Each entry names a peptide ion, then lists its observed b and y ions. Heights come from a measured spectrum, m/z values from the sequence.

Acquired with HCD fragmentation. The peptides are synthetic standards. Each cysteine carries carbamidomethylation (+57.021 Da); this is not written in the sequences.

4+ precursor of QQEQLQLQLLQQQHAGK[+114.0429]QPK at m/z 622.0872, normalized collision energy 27
147.113, 2 = y1
244.166, 9 = y2
257.124, 4 = b2
372.224, 1 = y3
386.167, 5 = b3
459.585, 5 = y11+++
497.279, 3 = y12+++
514.226, 29 = b4
539.966, 3 = y13+++
568.302, 6 = y9++
577.660, 7 = y14+++
620.346, 1 = y15+++
627.310, 27 = b5
632.331, 27 = y10++
671.383, 7 = y5
688.873, 82 = y11++
742.421, 5 = y6
745.415, 100 = y12++
755.368, 40 = b6
780.412, 2 = b19+++
809.445, 54 = y13++
865.987, 50 = y14++
868.452, 8 = b7
879.480, 7 = y7
930.016, 4 = y15++
996.511, 6 = b8
1007.538, 2 = y8
1109.595, 2 = b9
1135.597, 3 = y9
1263.655, 2 = y10

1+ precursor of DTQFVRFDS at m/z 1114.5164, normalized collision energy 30
345.140, 25 = b3
492.209, 33 = b4
524.246, 8 = y4
591.277, 9 = b5
747.378, 16 = b6
894.447, 17 = b7
898.442, 6 = y7
999.489, 100 = y8
1009.474, 81 = b8

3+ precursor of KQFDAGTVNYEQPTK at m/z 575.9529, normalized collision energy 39
147.113, 23 = y1
248.160, 20 = y2
257.161, 6 = b2
345.213, 100 = y3
404.229, 6 = b3
473.272, 9 = y4
519.256, 17 = b4
590.293, 9 = b5
602.314, 15 = y5
647.315, 13 = b6
748.362, 24 = b7
765.378, 17 = y6
847.431, 2 = b8
879.421, 22 = y7
961.474, 4 = b9
978.489, 2 = y8

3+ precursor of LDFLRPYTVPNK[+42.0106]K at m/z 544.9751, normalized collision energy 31
147.113, 7 = y1
229.118, 19 = b2
264.661, 19 = y4++
314.195, 1 = y5++
317.218, 16 = y2
376.187, 2 = b3
431.261, 9 = y3
494.777, 5 = y8++
503.771, 4 = b8++
528.314, 100 = y4
572.827, 8 = y9++
627.382, 4 = y5
629.369, 23 = y10++
645.372, 6 = b5
702.904, 86 = y11++
728.430, 4 = y6
760.417, 93 = y12++
905.488, 5 = b7
988.546, 23 = y8
1006.536, 22 = b8
1105.604, 10 = b9

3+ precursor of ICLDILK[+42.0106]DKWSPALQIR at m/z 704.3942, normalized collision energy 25
274.122, 25 = b2
349.221, 13 = y6++
387.206, 3 = b3
392.737, 7 = y7++
502.233, 6 = b4
664.358, 4 = b10++
692.391, 5 = y11++
697.436, 43 = y6
707.874, 14 = b11++
748.933, 18 = y12++
784.468, 16 = y7
805.475, 16 = y13++
862.988, 47 = y14++
919.530, 100 = y15++
999.546, 40 = y16++

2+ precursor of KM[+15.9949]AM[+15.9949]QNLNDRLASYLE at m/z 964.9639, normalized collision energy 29
148.060, 24 = y1
261.145, 59 = y2
276.138, 40 = b2
347.175, 16 = b3
424.208, 13 = y3
494.210, 8 = b4
511.240, 13 = y4
617.787, 11 = b10++
674.329, 16 = b11++
709.848, 54 = b12++
736.312, 14 = b6
753.364, 44 = b13++
834.895, 68 = b14++
851.462, 95 = y7
891.437, 100 = b15++
966.489, 29 = y8
1078.466, 19 = b9
1080.532, 59 = y9
1193.616, 27 = y10
1307.659, 44 = y11
1435.718, 14 = y12

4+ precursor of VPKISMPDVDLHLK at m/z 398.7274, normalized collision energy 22
147.113, 3 = y1
197.128, 1 = b2
199.132, 1 = y3++
255.674, 11 = y4++
260.197, 3 = y2
312.843, 31 = y8+++
328.694, 4 = b6++
362.721, 8 = y6++
397.256, 4 = y3
420.235, 3 = y7++
434.733, 4 = b8++
438.307, 1 = b4
465.927, 3 = y12+++
468.761, 100 = y8++
498.278, 93 = y13+++
510.340, 6 = y4
525.340, 5 = b5
534.281, 3 = y9++
541.781, 3 = b10++
577.797, 1 = y10++
625.367, 16 = y5
634.339, 5 = y11++
656.380, 8 = b6
698.387, 2 = y12++
724.435, 10 = y6
839.462, 11 = y7
936.515, 6 = y8

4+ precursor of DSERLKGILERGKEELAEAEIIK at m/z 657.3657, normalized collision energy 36
147.113, 100 = y1
203.066, 6 = b2
260.197, 56 = y2
365.198, 3 = b6++
373.281, 21 = y3
387.224, 2 = y7++
393.709, 11 = b7++
443.766, 2 = y8++
450.251, 10 = b8++
488.210, 11 = b4
494.951, 5 = b13+++
495.947, 2 = y13+++
502.324, 11 = y4
506.793, 3 = b9++
537.965, 10 = b14+++
573.361, 32 = y5
580.979, 35 = b15+++
601.294, 10 = b5
614.351, 5 = y16+++
618.674, 52 = b16+++
633.358, 27 = y17+++
642.353, 27 = b17+++
649.365, 6 = b11++
677.875, 3 = b12++
685.367, 19 = b18+++
702.403, 40 = y6
709.046, 24 = b19+++
729.389, 15 = b6
741.923, 13 = b13++
743.417, 5 = y13++
752.061, 32 = b20+++
773.440, 55 = y7
786.410, 6 = b7
789.755, 6 = b21+++
806.444, 18 = b14++
807.938, 5 = y14++
808.799, 3 = y21+++
827.450, 3 = b22+++
864.481, 8 = y15++
870.966, 26 = b15++
886.524, 10 = y8
899.495, 2 = b8
927.508, 10 = b16++
949.533, 11 = y17++
963.026, 5 = b17++
1015.567, 3 = y9
1027.547, 6 = b18++
1063.066, 5 = b19++
1127.587, 24 = b20++
1184.129, 3 = b21++

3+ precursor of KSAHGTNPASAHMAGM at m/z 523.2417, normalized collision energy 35
150.058, 79 = y1
207.080, 59 = y2
212.619, 9 = b4++
216.134, 2 = b2
278.117, 31 = y3
287.171, 4 = b3
291.653, 17 = b6++
348.675, 82 = b7++
397.201, 76 = b8++
409.157, 12 = y4
424.230, 29 = b4
432.720, 35 = b9++
436.691, 78 = y9++
476.236, 12 = b10++
481.252, 8 = b5
511.754, 11 = b11++
546.216, 35 = y5
580.284, 31 = b12++
582.299, 18 = b6
617.253, 13 = y6
641.277, 4 = y13++
645.804, 14 = b13++
681.323, 14 = b14++
696.342, 100 = b7
704.285, 72 = y7
709.833, 11 = b15++
720.311, 5 = y15++
775.323, 25 = y8
864.432, 2 = b9
872.375, 32 = y9
986.418, 2 = y10
1022.501, 11 = b11

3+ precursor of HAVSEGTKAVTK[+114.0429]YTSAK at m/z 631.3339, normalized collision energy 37
147.113, 38 = y1
209.103, 100 = b2
218.150, 18 = y2
305.182, 35 = y3
308.172, 25 = b3
406.230, 33 = y4
441.227, 22 = b9++
524.246, 10 = b5
569.293, 36 = y5
581.268, 9 = b6
656.367, 10 = y11++
682.315, 21 = b7
810.410, 9 = b8
811.431, 20 = y6
842.449, 13 = y15++
912.479, 55 = y7
980.516, 11 = b10
1011.547, 22 = y8
1082.584, 30 = y9

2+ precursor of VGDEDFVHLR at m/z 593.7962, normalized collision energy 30
157.097, 15 = b2
175.119, 21 = y1
272.124, 25 = b3
288.203, 26 = y2
336.203, 5 = y5++
393.716, 7 = y6++
401.167, 8 = b4
425.262, 63 = y3
458.238, 23 = y7++
506.740, 3 = b9++
515.751, 36 = y8++
516.194, 7 = b5
524.330, 42 = y4
544.262, 100 = y9++
663.262, 10 = b6
671.399, 49 = y5
762.330, 3 = b7
786.426, 57 = y6
899.389, 10 = b8
915.468, 25 = y7
1012.473, 6 = b9
1030.495, 29 = y8
1087.517, 61 = y9